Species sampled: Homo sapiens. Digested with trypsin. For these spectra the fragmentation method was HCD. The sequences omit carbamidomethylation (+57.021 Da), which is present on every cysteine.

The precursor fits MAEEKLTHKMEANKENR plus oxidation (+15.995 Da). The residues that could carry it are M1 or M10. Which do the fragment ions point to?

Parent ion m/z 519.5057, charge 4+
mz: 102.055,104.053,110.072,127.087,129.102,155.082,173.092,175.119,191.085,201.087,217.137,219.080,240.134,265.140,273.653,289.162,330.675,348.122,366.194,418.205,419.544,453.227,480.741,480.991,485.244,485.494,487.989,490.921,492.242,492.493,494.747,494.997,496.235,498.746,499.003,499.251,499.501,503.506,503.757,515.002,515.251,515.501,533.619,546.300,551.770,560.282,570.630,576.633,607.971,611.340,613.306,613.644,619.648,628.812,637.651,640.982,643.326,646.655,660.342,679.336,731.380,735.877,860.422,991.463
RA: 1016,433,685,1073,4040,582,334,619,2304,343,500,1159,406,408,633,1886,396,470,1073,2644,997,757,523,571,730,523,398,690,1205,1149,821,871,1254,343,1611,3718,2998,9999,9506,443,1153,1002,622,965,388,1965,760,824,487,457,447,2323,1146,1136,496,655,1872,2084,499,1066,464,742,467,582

Assigned site M1: M(ox)AEEKLTHKMEANKENR. When tested against b2 at 219.080, y8²⁺ at 496.235 and y9²⁺ at 560.282, the placement at M1 holds and the placement at M10 does not.

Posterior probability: 0.99
Annotation:
175.119  y1
289.162  y2
418.205  y3
546.300  y4
273.653  y4²⁺
660.342  y5
330.675  y5²⁺
731.380  y6
366.194  y6²⁺
860.422  y7
991.463  y8
496.235  y8²⁺
560.282  y9²⁺
628.812  y10²⁺
419.544  y10³⁺
679.336  y11²⁺
453.227  y11³⁺
735.877  y12²⁺
490.921  y12³⁺
533.619  y13³⁺
576.633  y14³⁺
619.648  y15³⁺
643.326  y16³⁺
219.080  b2
348.122  b3
265.140  y4-NH3²⁺
551.770  y9-NH3²⁺
155.082  b2-CH4SO
191.085  a2
503.506  precursor-CH4SO⁴⁺
515.002  precursor-H2O⁴⁺
515.251  precursor-NH3⁴⁺
102.055  immonium E
104.053  immonium M
110.072  immonium H
503.757  precursor-CH4SO⁴⁺+i
515.501  precursor-NH3⁴⁺+i